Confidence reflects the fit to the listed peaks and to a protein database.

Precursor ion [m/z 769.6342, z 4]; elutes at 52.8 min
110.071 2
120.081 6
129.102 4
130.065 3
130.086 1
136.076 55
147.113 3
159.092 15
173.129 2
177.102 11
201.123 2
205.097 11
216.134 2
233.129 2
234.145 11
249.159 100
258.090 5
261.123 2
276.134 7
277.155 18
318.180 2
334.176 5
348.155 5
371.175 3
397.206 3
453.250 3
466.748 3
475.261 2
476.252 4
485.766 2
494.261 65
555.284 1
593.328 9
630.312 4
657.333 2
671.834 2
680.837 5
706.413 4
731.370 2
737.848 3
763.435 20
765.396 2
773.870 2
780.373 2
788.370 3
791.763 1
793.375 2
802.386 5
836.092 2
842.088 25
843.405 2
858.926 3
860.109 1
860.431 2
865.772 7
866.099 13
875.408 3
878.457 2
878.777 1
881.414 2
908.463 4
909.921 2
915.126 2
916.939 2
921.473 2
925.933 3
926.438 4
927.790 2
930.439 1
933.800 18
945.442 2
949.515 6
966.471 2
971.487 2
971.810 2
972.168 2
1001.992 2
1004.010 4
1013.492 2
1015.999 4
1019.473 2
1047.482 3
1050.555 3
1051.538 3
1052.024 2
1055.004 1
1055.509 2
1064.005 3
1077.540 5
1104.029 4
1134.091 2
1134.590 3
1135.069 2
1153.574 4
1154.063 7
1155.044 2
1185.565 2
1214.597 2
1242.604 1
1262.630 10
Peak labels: 110.07 [imm(H)], 120.08 [imm(F)], 129.10 [y1-H2O], 130.09 [y1-NH3], 136.08 [imm(Y)], 147.11 [y1], 159.09 [imm(W)], 177.10 [GF-CO internal], 205.10 [GF internal], 216.13 [y2-H2O], 233.13 [PY-CO internal], 234.15 [y2], 249.16 [a2], 258.09 [PC(cam) internal], 261.12 [PY internal], 276.13 [GFA internal], 277.16 [b2], 318.18 [IGF internal], 334.18 [b3], 348.16 [PYS internal], 371.18 [PC(cam)I internal], 397.21 [y3], 466.75 [y8-NH3++], 475.26 [y8++], 476.25 [y4-H2O], 494.26 [y4], 593.33 [y5], 706.41 [y6], 763.44 [y7], 842.09 [y22+++], 860.43 [b15-NH3++], 865.77 [y23+++], 866.10 [y23+++ isotope], 933.80 [y25+++], 949.52 [y8], 971.49 [y26+++], 1004.01 [y18++], 1013.49 [b18++], 1050.56 [y9], 1055.00 [b19-H2O++], 1055.51 [b19-NH3++], 1064.01 [b19++], 1077.54 [y19++], 1134.09 [y20++], 1134.59 [y20++ isotope], 1185.57 [b21++], 1262.63 [y22++]
Leading candidate: YIGFAPC(cam)IFHGRGLFSSDTWGLVPYSK (very strong)
Mods: carbamidomethylation on C7; Theoretical neutral mass: 3074.5113 Da; Explained intensity: 79%; Bond coverage: 17 of 26; Measured neutral mass: 3074.508 Da

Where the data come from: The sample: run type: standard. Peptide fragmentation: HCD. Origin: chemical peptide synthesis.